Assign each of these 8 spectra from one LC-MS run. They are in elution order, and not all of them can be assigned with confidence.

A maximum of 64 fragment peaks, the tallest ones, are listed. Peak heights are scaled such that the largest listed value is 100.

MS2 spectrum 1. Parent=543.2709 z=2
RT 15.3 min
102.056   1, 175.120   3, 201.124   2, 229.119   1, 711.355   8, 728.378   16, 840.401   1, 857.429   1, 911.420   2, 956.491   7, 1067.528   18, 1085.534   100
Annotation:
- 102.056: a1
- 175.120: y1
- 201.124: a2
- 229.119: b2
- 711.355: y7-NH3
- 728.378: y7
- 840.401: y8-NH3
- 857.429: y8
- 911.420: b9
- 956.491: y9
- 1085.534: parent
Proposed peptide: EVEPGRGGER
Confidence: strong
Calculated mass: 1084.5261 Da; Bonds covered: 4 of 9; Taxon: Homo sapiens

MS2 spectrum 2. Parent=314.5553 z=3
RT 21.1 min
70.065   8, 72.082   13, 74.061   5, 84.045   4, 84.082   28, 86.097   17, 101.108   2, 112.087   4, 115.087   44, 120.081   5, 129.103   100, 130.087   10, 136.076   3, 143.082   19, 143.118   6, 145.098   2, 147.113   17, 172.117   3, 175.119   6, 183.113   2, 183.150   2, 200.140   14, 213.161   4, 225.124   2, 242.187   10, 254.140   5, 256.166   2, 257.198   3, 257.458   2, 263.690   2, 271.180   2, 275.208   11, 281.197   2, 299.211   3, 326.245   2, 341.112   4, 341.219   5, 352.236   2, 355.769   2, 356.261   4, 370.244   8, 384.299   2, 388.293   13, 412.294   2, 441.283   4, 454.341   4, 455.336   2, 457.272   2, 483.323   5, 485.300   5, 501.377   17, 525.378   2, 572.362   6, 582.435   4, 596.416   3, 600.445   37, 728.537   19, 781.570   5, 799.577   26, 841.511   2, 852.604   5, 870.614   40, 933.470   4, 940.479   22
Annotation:
- 72.082: imm V
- 74.061: y1++
- 84.082: imm K-NH3
- 86.097: imm L/I
- 101.108: imm K
- 115.087: a2
- 129.103: y1-H2O
- 130.087: y1-NH3
- 143.082: b2
- 147.113: y1
- 200.140: internal AK
- 213.161: internal VI
- 242.187: internal LK
- 257.198: y2-H2O
- 275.208: y2
- 299.211: internal AKV
- 326.245: internal VIL
- 356.261: y6-NH3++
- 370.244: internal AAKV
- 388.293: y3
- 412.294: internal AKVI
- 441.283: b5
- 454.341: internal KVIL
- 501.377: y4
- 600.445: y5
- 728.537: y6
- 799.577: y7
- 870.614: y8
Proposed peptide: AAAKVILKK
Confidence: very strong
Calculated mass: 940.6433 Da; Bonds covered: 8 of 8; Taxon: Homo sapiens

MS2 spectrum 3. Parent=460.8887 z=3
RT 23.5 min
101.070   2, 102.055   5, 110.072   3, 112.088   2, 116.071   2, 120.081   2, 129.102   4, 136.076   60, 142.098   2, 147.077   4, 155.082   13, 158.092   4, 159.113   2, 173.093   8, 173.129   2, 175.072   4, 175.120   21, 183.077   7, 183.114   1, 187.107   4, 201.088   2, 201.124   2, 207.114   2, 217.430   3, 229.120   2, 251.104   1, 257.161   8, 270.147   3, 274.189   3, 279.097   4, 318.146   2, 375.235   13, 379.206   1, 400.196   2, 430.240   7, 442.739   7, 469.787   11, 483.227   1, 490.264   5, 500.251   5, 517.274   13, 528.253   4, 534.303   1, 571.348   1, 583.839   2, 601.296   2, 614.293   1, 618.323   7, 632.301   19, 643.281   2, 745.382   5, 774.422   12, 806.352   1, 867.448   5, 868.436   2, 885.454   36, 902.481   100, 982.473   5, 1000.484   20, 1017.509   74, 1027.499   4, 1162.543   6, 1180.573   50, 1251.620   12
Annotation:
- 101.070: imm Q
- 102.055: a1
- 112.088: imm R-NH3
- 136.076: imm Y
- 158.092: y1-NH3
- 173.093: a2
- 173.129: internal TV-CO
- 175.120: y1
- 183.077: b2-H2O
- 183.114: internal TV-H2O
- 201.088: b2
- 201.124: internal TV
- 251.104: internal YD-CO
- 257.161: y2-NH3
- 274.189: y2
- 279.097: internal YD
- 375.235: y3
- 379.206: y6-NH3++
- 400.196: internal DQR
- 442.739: y7-H2O++
- 490.264: y4
- 500.251: y8-H2O++
- 528.253: internal DQRQ
- 601.296: y5-NH3
- 618.323: y5
- 774.422: y6
- 885.454: y7-NH3
- 902.481: y7
- 1000.484: y8-NH3
- 1017.509: y8
- 1180.573: y9
- 1251.620: y10
Proposed peptide: EAYDQRQDTVR
Confidence: very strong
Calculated mass: 1379.6430 Da; Bonds covered: 10 of 10; Taxon: Homo sapiens

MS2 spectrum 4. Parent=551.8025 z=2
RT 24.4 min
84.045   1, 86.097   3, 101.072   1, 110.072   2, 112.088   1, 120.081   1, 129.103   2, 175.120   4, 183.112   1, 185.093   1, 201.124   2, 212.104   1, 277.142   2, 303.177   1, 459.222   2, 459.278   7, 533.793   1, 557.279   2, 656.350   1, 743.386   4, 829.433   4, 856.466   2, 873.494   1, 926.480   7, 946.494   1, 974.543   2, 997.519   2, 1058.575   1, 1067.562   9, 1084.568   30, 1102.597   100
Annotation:
- 84.045: imm Q-NH3
- 86.097: imm L/I
- 101.072: a1
- 112.088: imm R-NH3
- 175.120: y1
- 212.104: b2-H2O
- 303.177: y2
- 459.278: y3
- 557.279: y4-NH3
- 656.350: y5-NH3
- 743.386: y6-NH3
- 856.466: y7-NH3
- 873.494: y7
- 974.543: y8
- 1102.597: parent
Proposed peptide: QTISVDRQR
Confidence: strong
Calculated mass: 1101.5891 Da; Bonds covered: 5 of 8; Taxon: Homo sapiens

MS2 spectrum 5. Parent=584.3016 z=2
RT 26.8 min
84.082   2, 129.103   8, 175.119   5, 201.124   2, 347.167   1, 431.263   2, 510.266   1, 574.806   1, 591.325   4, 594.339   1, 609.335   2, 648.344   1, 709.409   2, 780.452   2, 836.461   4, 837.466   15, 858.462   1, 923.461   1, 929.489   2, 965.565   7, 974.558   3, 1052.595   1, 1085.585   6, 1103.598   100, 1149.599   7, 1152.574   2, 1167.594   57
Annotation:
- 175.119: y1
- 201.124: a2
- 648.344: y5-CH4SO
- 929.489: b8-CH4SO
- 974.558: y8-CH4SO
- 1167.594: parent
Proposed peptide: EVARYM[Oxidation]VQR
Confidence: weak

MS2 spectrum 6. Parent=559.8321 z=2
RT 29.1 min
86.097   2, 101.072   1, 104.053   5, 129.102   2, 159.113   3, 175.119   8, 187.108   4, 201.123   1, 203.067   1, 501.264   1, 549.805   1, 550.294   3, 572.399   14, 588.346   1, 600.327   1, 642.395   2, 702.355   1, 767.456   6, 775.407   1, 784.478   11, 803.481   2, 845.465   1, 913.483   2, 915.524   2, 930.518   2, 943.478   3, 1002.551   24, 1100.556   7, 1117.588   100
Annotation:
- 86.097: imm L/I
- 101.072: imm Q
- 175.119: y1
- 588.346: y5
- 803.481: y7
- 845.465: b8
Proposed peptide: TTISKVSQVR
Confidence: strong
Calculated mass: 1117.6455 Da; Bonds covered: 4 of 9; Taxon: Homo sapiens

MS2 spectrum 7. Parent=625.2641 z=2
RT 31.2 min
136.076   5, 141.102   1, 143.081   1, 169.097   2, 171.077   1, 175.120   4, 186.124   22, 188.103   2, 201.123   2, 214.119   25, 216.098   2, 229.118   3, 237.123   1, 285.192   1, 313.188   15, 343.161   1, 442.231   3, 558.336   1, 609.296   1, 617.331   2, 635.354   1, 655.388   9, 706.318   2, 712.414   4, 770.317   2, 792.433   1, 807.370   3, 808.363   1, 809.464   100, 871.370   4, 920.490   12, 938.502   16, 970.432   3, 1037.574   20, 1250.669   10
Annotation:
- 136.076: imm Y
- 175.120: y1
- 188.103: a2
- 216.098: b2
- 706.318: y6-CH4SO
- 770.317: y6
- 807.370: y7-CH4SO
- 871.370: y7
- 970.432: y8-CH4SO
Proposed peptide: NTYTSTEM[Oxidation]MR
Confidence: weak
Also possible: NTYTSTEMM[Oxidation]R, weak
Taxon: Homo sapiens
Apparently also in the isolation window: NVVEPGPPSAKR, 2+, precursor 625.85. Ions: b2 214.119, b3 313.188, b4 442.231, y5 558.336, y6 655.388, y7 712.414, y8 809.464, y9 938.502, y10 1037.574

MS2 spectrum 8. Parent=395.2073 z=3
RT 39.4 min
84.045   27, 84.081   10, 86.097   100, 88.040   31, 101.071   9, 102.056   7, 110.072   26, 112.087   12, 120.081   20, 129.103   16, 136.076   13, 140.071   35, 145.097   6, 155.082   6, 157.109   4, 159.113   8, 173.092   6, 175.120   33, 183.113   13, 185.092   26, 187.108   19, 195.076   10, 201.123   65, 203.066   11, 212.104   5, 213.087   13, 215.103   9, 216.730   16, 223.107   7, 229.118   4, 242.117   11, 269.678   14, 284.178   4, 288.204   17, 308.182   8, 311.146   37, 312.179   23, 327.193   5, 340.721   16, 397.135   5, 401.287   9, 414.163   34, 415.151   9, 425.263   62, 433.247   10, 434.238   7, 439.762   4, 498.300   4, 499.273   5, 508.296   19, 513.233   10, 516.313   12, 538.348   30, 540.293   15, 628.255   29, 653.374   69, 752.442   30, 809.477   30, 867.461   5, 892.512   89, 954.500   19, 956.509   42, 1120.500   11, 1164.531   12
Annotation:
- 84.045: imm Q-NH3
- 86.097: imm L/I
- 88.040: imm D
- 101.071: a1
- 110.072: imm H
- 112.087: imm R-NH3
- 212.104: b2-H2O
- 213.087: b2-NH3
- 269.678: y4++
- 312.179: y2
- 327.193: y5++
- 414.163: b4-H2O
- 415.151: b4-NH3
- 425.263: y3
- 434.238: y7++
- 513.233: b5-H2O
- 538.348: y4
- 628.255: b6-H2O
- 653.374: y5
- 752.442: y6
- 954.500: y8
Proposed peptide: QTSDVDIIRH
Confidence: very strong
Calculated mass: 1182.5993 Da; Bonds covered: 7 of 9; Taxon: Homo sapiens

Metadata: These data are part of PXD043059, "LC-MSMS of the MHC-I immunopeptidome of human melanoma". The analysed material came from Homo sapiens. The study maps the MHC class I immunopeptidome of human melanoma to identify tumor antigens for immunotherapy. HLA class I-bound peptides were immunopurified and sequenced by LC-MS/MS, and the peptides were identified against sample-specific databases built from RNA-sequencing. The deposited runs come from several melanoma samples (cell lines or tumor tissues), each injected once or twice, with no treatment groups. Sample details: extract: MHC class I immunoprecipitated peptides. The spectra come from peptides that were not subjected to protease digestion. For these measurements the instrument was orbitrap.